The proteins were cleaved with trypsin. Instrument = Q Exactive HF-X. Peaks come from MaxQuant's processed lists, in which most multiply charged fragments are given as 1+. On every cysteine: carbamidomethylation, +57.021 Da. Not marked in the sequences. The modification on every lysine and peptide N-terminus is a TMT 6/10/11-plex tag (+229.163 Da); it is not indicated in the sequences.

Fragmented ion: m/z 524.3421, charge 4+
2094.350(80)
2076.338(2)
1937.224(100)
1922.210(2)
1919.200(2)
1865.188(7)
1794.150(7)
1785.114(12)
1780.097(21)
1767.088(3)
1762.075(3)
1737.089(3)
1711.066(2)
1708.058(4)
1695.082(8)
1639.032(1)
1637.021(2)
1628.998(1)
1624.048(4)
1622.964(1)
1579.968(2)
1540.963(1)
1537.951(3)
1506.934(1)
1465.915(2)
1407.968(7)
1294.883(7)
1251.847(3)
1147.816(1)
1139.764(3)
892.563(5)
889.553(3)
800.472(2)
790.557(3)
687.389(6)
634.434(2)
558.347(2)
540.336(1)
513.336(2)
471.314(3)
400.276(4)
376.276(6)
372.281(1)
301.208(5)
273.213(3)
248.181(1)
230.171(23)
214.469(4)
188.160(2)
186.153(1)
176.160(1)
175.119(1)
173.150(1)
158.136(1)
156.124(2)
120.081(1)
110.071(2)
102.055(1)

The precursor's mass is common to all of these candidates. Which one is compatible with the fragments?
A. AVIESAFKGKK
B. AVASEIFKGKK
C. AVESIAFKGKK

B - AVASEIFKGKK.

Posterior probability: 99%
Assigned peaks: 2094.350: p | 230.171: whole tag | 1695.082: y9 | 1294.883: y5 | 1794.150: y10 | 1407.968: y6 | 687.389: b5 | 376.276: y1 | 301.208: b1 | 1624.048: y8 | 400.276: b2 | 790.557: y3 | 471.314: b3 | 273.213: a1 | 558.347: b4 | 800.472: b6 | 120.081: immonium F | 1147.816: y4 | 372.281: a2 | 102.055: immonium E | 540.336: b4-H2O